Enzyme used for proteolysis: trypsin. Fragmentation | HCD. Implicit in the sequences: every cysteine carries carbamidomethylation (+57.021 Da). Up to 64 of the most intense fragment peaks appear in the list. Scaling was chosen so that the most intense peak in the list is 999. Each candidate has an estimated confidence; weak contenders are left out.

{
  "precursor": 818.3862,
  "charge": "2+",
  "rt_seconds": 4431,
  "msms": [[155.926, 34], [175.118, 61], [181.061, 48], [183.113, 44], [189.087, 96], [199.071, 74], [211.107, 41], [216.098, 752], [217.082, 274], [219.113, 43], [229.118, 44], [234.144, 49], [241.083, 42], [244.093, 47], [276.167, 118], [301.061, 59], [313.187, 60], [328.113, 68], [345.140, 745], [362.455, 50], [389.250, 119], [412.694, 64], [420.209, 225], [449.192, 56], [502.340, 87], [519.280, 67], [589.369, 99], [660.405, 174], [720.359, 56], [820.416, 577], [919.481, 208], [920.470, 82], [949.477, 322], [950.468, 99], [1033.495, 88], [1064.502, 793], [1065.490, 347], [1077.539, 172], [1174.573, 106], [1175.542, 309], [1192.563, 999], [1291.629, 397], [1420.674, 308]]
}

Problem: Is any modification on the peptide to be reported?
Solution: No, there is none to report.

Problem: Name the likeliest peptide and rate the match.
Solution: {"SQEVQDECASIITR": "confident, 99%"}

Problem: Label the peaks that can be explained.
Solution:
1192.563 y10
1064.502 y9
216.098 b2
345.140 b3
1291.629 y11
949.477 y8
1175.542 y10-NH3
1420.674 y12
660.405 y6
389.250 y3
276.167 y2
589.369 y5
502.340 y4
199.071 b2-NH3
328.113 b3-NH3
175.118 y1
244.093 internal QD
229.118 internal EV
211.107 internal EV-H2O